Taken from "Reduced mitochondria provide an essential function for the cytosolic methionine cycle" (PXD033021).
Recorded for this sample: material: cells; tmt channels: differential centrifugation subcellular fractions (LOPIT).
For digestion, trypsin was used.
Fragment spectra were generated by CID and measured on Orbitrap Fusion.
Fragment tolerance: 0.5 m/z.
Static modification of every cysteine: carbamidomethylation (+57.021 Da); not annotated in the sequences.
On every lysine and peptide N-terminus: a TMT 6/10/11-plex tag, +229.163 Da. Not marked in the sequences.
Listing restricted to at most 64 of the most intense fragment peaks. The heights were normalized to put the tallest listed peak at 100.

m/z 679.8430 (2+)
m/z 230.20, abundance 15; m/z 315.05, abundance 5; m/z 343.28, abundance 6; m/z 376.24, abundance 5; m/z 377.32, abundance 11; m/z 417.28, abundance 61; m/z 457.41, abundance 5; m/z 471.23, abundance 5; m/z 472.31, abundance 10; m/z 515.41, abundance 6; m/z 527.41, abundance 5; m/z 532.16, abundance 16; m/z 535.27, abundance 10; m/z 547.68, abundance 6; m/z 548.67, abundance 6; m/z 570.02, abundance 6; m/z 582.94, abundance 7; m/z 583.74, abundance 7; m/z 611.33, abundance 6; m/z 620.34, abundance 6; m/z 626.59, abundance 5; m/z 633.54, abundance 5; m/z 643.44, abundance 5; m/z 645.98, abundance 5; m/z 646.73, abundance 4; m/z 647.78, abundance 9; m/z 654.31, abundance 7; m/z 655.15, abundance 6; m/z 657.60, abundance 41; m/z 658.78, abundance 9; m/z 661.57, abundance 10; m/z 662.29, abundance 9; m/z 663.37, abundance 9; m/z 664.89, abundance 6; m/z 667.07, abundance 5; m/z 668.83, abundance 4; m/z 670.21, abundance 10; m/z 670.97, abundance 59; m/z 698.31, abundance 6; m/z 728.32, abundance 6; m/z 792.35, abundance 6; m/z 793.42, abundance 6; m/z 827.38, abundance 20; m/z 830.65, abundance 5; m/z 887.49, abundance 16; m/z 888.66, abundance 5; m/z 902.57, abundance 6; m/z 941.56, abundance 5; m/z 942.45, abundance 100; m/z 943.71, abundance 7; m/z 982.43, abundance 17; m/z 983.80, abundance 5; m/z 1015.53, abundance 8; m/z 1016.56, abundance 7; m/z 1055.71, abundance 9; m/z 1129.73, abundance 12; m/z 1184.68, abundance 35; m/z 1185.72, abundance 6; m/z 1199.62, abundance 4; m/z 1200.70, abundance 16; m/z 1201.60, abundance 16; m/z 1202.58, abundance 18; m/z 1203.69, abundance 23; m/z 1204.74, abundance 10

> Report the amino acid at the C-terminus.
Arginine (R).

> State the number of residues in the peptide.
9 residues in total.

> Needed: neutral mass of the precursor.
That works out to 1357.671 Da: (m/z − 1.00728) × 2.

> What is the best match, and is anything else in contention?
#1 FGTYEDLER | firm, 99%

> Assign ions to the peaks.
377.32 (b1) | 417.28 (y3) | 515.41 (y4-NH3) | 532.16 (y4) | 535.27 (b3) | 643.44 (y5-H2O) | 661.57 (y5) | 670.97 (p-H2O++) | 698.31 (b4) | 827.38 (b5) | 942.45 (b6) | 982.43 (y8) | 1055.71 (b7) | 1184.68 (b8) | 1185.72 (b8 isotope)

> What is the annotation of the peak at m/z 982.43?
That peak, m/z 982.43, is y8: the last 8 residues (GTYEDLER), charge 1+.